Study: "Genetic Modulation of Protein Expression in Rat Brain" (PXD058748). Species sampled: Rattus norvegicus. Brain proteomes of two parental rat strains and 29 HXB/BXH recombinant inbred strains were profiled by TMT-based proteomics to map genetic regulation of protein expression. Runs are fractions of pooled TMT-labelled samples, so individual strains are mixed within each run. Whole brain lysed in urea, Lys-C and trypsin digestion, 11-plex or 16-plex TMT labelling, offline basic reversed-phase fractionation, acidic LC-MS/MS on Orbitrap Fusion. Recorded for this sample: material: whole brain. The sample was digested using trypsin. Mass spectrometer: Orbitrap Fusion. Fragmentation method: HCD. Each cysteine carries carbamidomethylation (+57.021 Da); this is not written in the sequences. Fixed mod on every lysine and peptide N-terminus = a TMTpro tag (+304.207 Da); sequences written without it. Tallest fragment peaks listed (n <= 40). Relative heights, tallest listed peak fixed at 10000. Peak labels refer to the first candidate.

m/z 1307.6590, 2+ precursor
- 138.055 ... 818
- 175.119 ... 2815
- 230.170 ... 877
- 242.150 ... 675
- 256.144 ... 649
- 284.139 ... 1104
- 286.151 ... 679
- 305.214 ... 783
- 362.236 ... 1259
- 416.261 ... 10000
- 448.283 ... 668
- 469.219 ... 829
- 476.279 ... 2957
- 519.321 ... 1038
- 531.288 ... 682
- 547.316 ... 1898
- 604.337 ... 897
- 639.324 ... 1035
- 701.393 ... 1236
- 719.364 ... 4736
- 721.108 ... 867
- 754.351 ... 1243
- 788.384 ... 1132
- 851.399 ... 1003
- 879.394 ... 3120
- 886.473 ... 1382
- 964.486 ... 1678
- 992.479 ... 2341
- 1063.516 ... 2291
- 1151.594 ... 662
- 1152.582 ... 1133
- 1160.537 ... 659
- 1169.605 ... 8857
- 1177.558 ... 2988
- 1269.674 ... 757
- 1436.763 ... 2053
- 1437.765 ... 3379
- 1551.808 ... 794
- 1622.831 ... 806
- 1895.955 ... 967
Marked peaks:
* 175.119 = y1 +R
* 416.261 = y3 +IQ
* 531.288 = y4 +D
* 701.393 = y6 +GI
* 886.473 = y8 +GQ
* 1169.605 = y10 +PW
* 1436.763 = y13 +PAV
* 362.236 = b1 +G
* 476.279 = b2 +N
* 547.316 = b3 +A
* 604.337 = b4 +G
* 719.364 = b5 +D
* 879.394 = b6 +C
* 992.479 = b7 +L
* 1063.516 = b8 +A
* 1177.558 = b9 +N
* 286.151 = y2-NH3
* 1151.594 = y10-H2O
* 1152.582 = y10-NH3
* 1160.537 = b9-NH3
* 448.283 = a2
* 519.321 = a3
* 851.399 = a6
* 964.486 = a7
* 242.150 = IQ internal
* 256.144 = PW-CO internal
* 284.139 = PW internal
* 469.219 = PWGQ internal
* 639.324 = PWGQGI internal
* 305.214 = cleaved tag
* 1437.765 = y13 M+1
First choice: GNAGDCLANPAVPWGQGIDIQR at M+1
P(correct): 90%
Could also be: nothing close
Molecular formula: C106[13C]7H178N32[15N]2O35S; Explained intensity: 89%; Backbone bonds with an ion: 15 of 21; Precursor neutral mass: 2613.303 Da (M+1 peak)